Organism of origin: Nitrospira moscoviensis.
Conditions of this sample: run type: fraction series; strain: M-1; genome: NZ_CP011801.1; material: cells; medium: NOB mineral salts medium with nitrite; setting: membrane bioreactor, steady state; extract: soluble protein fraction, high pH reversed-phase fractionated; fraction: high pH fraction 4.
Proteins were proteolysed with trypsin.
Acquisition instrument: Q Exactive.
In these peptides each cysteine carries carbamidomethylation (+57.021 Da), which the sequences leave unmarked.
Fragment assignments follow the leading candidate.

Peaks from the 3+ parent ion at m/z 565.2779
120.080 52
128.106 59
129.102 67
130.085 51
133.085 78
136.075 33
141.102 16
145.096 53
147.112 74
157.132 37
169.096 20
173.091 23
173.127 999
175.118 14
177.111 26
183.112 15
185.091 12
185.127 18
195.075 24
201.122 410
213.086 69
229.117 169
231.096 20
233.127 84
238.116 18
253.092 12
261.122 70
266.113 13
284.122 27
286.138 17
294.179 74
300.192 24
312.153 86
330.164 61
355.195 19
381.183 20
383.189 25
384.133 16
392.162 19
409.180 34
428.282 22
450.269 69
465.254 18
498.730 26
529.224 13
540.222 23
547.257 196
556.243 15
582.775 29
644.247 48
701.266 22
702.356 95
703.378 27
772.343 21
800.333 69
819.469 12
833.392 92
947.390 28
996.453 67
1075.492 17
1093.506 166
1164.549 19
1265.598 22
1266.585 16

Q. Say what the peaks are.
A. y1 +K = 147.11, y2 +F = 294.18, y4 +GV = 450.27, y6 +HD = 702.36, y7 +M = 833.39, y8 +Y = 996.45, y8 2+ = 498.73, y9 +P = 1093.51, y9 2+ = 547.26, y10 +A = 1164.55, y10 2+ = 582.78, y11 +T = 1265.60, b2 +SI = 201.12, b3 +V = 300.19, y1-H2O = 129.10, y1-NH3 = 130.09, y9-H2O = 1075.49, b2-H2O = 183.11, a2 = 173.13, int(AP-CO) = 141.10, int(TA-CO) = 145.10, int(AP) = 169.10, int(TA) = 173.09, int(ET-H2O) = 213.09, int(VE) = 229.12, int(ET) = 231.10, int(PY-CO) = 233.13, int(HD) = 253.09, int(PY) = 261.12, int(VET-H2O) = 312.15, int(VET) = 330.16, int(MHD) = 384.13, int(PYM) = 392.16, int(HDGV) = 409.18, int(PYMHD) = 644.25, int(PYMHDG) = 701.27, immonium F = 120.08, immonium Y = 136.08

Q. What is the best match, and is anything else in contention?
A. {"SIVETAPYMHDGVFK": "99%"}

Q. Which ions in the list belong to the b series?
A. b2 and b3.

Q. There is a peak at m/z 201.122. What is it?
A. m/z 201.122 corresponds to b2, i.e. the first 2 residues (SI), charge 1+.

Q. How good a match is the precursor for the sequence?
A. Taking 565.2800 as the calculated m/z, the error equals -3.7 ppm.

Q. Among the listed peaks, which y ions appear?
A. y1, y2, y4, y6, y7, y8, y9, y10 and y11.